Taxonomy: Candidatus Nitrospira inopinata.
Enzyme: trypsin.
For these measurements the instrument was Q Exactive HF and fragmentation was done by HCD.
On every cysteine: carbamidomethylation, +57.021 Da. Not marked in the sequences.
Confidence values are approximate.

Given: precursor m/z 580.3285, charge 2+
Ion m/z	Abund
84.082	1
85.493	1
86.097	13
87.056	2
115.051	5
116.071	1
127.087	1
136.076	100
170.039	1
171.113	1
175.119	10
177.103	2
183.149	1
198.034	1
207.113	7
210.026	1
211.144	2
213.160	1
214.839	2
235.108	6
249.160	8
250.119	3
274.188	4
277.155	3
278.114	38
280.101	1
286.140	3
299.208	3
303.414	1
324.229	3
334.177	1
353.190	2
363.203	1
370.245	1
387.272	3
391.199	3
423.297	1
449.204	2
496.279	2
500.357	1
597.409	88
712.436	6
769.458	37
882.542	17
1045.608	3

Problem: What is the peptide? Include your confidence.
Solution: (+43.01)-AYLGDPILVR - probable

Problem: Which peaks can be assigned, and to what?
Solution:
  86.097 Imm-L/I
  87.056 a(1)
  115.051 b(1)
  136.076 Imm-Y
  171.113 internal LG
  175.119 y(1)
  183.149 internal PI-28
  211.144 internal PI
  213.160 internal LV
  249.160 internal YL-28
  250.119 a(2)
  274.188 y(2)
  277.155 internal YL
  278.114 b(2)
  286.140 internal LGD
  299.208 y(5)^2
  324.229 internal PIL
  334.177 internal YLG
  363.203 a(3)
  370.245 y(3)-17
  387.272 y(3)
  391.199 b(3)
  423.297 internal PILV
  449.204 internal YLGD
  500.357 y(4)
  597.409 y(5)
  712.436 y(6)
  769.458 y(7)
  882.542 y(8)
  1045.608 y(9)